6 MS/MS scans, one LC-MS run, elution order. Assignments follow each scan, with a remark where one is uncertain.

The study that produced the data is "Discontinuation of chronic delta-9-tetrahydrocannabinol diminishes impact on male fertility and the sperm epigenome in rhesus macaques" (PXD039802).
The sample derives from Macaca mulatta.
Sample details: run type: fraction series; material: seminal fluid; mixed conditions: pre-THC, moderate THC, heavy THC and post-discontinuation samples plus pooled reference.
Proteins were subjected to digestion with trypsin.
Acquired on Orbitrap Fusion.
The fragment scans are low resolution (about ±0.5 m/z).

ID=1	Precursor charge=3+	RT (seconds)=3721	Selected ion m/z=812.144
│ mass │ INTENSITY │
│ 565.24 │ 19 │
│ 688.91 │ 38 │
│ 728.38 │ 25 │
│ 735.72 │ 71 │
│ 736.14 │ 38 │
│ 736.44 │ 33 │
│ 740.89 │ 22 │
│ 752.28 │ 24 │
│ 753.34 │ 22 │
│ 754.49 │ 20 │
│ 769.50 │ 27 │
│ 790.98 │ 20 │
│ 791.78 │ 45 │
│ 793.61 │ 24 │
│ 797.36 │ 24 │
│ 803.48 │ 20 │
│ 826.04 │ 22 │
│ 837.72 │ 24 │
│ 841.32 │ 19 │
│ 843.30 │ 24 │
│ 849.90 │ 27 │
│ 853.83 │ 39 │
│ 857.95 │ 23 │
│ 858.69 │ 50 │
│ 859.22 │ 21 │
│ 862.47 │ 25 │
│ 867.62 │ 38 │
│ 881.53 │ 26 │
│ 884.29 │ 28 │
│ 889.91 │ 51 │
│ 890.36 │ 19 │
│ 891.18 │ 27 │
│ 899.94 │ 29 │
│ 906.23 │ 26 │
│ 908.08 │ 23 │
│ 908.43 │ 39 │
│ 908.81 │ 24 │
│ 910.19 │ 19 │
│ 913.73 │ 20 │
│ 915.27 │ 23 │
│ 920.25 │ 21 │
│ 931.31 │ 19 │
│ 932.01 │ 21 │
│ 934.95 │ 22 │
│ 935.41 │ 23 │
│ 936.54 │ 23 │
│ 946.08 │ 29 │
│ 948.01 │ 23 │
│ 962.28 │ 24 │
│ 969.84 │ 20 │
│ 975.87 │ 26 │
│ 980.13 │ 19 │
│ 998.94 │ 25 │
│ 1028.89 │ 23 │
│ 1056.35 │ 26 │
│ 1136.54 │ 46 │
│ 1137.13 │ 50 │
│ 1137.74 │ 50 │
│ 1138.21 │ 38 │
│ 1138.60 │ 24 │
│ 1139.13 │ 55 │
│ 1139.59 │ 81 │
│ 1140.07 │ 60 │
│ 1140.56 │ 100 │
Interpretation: unidentified

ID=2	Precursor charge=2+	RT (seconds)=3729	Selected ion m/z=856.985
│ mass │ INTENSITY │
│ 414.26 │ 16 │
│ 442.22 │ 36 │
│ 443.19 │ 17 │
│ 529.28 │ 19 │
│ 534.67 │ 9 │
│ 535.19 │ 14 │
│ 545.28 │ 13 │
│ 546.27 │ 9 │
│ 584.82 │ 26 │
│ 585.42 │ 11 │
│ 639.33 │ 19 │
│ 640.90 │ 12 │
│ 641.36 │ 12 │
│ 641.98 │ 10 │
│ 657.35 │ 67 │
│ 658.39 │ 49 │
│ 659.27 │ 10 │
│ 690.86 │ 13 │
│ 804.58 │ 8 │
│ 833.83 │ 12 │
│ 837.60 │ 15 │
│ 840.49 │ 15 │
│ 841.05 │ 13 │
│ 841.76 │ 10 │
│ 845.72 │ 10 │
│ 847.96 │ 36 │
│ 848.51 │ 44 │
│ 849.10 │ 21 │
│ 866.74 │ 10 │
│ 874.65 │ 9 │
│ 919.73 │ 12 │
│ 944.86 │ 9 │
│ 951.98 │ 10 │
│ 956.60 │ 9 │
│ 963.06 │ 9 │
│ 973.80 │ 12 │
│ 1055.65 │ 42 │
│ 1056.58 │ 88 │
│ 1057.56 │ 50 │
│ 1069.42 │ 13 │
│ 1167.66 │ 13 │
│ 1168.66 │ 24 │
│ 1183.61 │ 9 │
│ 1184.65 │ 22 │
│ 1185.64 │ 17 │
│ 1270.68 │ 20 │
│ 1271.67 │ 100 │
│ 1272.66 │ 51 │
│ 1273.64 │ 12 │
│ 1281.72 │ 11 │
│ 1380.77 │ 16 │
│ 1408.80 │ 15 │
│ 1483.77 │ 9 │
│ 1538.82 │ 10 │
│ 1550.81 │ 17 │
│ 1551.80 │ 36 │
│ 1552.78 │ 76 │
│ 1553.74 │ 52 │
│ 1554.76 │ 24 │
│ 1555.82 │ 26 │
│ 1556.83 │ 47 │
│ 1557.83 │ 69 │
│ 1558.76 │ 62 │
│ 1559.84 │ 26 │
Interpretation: (tmtpro)-HSQPWQ(deam)VLVASR
ID confidence: 80%
Other candidates: (tmtpro)-HSQ(deam)PWQVLVASR (5%)
Peak labels, taking the likeliest candidate:
ion	m/z
a1 or y4-H2O	414.26
b1	442.22
b2	529.28
y5	545.28
b3-H2O	639.33
b8^2	641.36
b3	657.35
b9^2	690.86
precursor-H2O^2	847.96
y9	1056.58
y9 13C	1057.56
b6	1069.42
b7	1168.66
y10	1184.65
y10 13C	1185.64
y11	1271.67
y11 13C	1272.66
b8	1281.72
b9	1380.77
b11	1538.82

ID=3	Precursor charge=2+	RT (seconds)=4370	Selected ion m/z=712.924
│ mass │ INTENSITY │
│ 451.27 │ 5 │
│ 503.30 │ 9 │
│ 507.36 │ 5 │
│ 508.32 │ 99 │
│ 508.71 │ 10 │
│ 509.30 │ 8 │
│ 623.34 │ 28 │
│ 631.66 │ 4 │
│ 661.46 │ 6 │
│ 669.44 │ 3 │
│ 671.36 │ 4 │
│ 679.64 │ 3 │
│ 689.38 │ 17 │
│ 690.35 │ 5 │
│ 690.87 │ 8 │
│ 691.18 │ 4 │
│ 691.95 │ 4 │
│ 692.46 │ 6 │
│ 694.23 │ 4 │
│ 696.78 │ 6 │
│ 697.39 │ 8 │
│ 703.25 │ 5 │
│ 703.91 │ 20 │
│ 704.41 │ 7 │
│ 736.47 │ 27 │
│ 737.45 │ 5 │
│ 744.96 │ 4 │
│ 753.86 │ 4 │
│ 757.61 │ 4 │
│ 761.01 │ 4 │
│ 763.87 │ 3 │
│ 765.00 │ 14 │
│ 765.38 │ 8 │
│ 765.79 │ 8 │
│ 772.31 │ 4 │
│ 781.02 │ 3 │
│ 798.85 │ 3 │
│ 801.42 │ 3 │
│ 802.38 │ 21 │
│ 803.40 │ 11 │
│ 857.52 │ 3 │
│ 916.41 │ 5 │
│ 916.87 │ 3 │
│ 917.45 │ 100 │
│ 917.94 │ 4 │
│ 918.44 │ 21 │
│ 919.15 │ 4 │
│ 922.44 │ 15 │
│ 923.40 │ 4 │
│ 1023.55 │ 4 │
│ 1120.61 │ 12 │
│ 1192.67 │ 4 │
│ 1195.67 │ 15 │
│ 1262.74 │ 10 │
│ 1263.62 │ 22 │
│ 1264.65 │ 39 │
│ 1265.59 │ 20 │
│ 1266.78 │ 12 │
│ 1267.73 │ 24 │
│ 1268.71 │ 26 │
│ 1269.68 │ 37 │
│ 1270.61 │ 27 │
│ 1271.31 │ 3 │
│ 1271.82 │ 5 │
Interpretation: (tmtpro)-PTWLDGK(tmtpro)
ID confidence: 99%
Modified residues: a TMTpro tag on the N-terminus and a TMTpro tag on K7 | Calculated monoisotopic mass: 1423.8320 Da
Peak labels:
ion	m/z
y1	451.27
b2	503.30
y2	508.32
y3	623.34
a3	661.46
b3-H2O	671.36
b3	689.38
b3 13C	690.35
precursor-H2O^2	703.91
y4	736.47
y4 13C	737.45
b4	802.38
b4 13C	803.40
b5	917.45
y5	922.44
y5 13C	923.40
y6	1023.55

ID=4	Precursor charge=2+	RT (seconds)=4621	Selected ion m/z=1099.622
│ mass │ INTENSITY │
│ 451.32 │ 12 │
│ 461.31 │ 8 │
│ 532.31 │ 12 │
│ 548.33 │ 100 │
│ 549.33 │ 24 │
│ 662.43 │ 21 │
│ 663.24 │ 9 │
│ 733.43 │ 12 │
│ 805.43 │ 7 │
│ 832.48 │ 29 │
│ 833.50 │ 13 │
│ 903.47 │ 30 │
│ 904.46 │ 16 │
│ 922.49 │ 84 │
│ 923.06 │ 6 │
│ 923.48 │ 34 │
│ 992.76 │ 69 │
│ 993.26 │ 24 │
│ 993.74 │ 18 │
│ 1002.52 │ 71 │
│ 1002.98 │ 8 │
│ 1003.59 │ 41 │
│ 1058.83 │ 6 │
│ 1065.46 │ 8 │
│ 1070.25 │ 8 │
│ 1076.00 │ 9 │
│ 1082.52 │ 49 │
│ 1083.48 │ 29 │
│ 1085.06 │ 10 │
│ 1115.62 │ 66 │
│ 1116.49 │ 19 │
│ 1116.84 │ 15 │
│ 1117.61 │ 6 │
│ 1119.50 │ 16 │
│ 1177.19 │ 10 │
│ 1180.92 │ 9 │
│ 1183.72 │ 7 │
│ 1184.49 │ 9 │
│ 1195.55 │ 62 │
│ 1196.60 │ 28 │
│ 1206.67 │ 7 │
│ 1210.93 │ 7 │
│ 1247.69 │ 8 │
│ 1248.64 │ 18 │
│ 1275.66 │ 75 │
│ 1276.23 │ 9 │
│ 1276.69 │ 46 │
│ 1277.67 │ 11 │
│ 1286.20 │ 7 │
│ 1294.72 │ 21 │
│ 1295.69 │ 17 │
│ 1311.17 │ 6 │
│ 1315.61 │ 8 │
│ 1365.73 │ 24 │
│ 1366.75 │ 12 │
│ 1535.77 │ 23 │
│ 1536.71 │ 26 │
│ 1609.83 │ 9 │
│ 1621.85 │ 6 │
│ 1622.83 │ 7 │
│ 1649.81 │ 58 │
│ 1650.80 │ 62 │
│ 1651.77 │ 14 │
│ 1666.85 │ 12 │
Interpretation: (tmtpro)-GVAGGSVAVLC(cam)PYNPK(tmtpro) picked at isotope +1
ID confidence: 99%
Modified residues: a TMTpro tag on the N-terminus, carbamidomethylation on C11 and a TMTpro tag on K16 | Calculated monoisotopic mass: 2196.2222 Da | Taxon: Macaca mulatta
Peak labels:
ion	m/z
y1	451.32
b2	461.31
b3	532.31
y2	548.33
y2 13C	549.33
y3	662.43
y3 13C	663.24
b6	733.43
y12^2	805.43
b7	832.48
b7 13C	833.50
b8	903.47
y5	922.49
b9	1002.52
y6-NH3	1065.46
y6	1082.52
y6 13C	1083.48
b10	1115.62
b10 13C	1116.49
y7	1195.55
y7 13C	1196.60
a11	1247.69
b11	1275.66
y8	1294.72
y8 13C	1295.69
y9	1365.73
y9 13C	1366.75
b13	1535.77
b13 13C	1536.71
a14	1621.85
b14	1649.81
b14 13C	1650.80

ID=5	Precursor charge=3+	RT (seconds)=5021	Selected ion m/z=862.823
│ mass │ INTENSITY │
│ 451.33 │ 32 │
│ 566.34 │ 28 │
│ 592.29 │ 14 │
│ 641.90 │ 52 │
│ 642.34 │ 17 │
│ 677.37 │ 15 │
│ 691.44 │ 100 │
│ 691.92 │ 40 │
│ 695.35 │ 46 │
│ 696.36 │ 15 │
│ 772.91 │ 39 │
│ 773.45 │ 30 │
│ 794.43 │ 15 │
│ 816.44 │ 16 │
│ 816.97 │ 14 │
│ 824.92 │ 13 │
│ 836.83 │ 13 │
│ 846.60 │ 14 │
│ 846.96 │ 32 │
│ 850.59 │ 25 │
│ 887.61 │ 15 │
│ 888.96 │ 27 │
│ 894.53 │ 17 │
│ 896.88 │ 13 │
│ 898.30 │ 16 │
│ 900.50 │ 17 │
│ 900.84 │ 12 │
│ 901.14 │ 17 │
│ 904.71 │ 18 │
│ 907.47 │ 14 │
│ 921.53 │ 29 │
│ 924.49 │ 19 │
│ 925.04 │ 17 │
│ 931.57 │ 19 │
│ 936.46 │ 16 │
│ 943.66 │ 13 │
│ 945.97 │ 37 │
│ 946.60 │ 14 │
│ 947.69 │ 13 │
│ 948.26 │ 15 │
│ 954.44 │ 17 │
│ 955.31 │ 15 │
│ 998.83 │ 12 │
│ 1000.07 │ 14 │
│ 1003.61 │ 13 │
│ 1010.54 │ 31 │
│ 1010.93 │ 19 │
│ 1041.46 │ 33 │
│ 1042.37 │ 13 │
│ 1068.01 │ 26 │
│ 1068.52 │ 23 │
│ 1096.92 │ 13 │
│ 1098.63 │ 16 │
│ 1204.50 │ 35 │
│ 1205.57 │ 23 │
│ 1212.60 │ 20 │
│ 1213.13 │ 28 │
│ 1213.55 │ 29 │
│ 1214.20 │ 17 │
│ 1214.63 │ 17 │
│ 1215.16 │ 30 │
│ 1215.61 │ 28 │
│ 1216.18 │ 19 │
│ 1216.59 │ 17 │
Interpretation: (tmtpro)-K(tmtpro)IEFGVVYSC(cam)VEDK(tmtpro) picked at isotope +1
ID confidence: 99%
Modified residues: a TMTpro tag on the N-terminus, a TMTpro tag on K1, carbamidomethylation on C10 and a TMTpro tag on K14 | Calculated monoisotopic mass: 2584.4392 Da
Peak labels:
ion	m/z
y1	451.33
y2	566.34
b6^2	641.90
y3-H2O	677.37
b7^2	691.44
y3	695.35
y3 13C	696.36
b8^2	772.91
y4	794.43
b9^2	816.44
b2	850.59
b10-H2O^2	887.61
y13^2	925.04
y5-H2O	936.46
b11^2	945.97
y5	954.44
b12^2	1010.54
y6	1041.46
y6 13C	1042.37
b13^2	1068.01
y7	1204.50
y7 13C	1205.57

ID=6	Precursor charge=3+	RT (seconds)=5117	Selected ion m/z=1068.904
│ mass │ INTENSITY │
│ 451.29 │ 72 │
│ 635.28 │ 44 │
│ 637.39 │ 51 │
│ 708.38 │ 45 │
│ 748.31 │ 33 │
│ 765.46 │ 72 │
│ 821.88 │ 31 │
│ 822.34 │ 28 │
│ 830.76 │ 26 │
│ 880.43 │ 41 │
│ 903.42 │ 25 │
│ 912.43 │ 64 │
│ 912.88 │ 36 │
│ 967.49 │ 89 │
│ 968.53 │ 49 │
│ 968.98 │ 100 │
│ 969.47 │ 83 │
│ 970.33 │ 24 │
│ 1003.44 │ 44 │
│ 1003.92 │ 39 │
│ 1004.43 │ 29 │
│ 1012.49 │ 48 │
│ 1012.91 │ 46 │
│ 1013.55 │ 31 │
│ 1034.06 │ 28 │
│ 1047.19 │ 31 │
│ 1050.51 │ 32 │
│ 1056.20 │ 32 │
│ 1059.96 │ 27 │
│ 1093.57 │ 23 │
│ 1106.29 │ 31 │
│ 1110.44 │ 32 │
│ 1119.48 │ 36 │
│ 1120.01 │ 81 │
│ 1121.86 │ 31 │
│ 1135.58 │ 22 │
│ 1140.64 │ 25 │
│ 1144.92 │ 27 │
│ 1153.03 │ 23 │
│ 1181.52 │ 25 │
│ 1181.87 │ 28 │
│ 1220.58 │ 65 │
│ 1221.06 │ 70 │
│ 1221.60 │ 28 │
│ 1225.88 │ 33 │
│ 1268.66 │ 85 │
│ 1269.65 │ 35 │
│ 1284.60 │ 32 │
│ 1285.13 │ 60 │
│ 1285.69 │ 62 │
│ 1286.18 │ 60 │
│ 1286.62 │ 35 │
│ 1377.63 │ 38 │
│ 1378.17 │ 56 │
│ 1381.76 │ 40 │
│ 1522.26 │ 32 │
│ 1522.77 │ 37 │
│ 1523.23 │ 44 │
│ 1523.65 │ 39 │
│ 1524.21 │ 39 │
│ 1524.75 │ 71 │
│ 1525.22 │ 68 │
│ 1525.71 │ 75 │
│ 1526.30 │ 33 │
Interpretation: (tmtpro)-QSN(deam)NK(tmtpro)YAASSYLSLTSDQWK(tmtpro)
ID confidence: 45%
Other candidates: (tmtpro)-Q(deam)SNNK(tmtpro)YAASSYLSLTSDQWK(tmtpro) (25%); (tmtpro)-QSNN(deam)K(tmtpro)YAASSYLSLTSDQWK(tmtpro) (20%)
The site of the modification is ambiguous.
Peak labels, taking the likeliest candidate:
ion	m/z
y1	451.29
b3	635.28
y2	637.39
b7^2	708.38
y3	765.46
b10-H2O^2 or b10-NH3^2	822.34
b10^2	830.76
y4	880.43
b11-H2O^2	903.42
b11^2	912.43
y5	967.49
y5 13C	968.53
b12^2	968.98
y15^2 or b13^2	1012.49
b14-H2O^2	1059.96
b15^2	1120.01
y7 or b5	1181.52
b17^2	1221.06
y8	1268.66
y8 13C	1269.65
b18^2	1284.60
y17^2	1285.69
b19^2	1377.63
y9	1381.76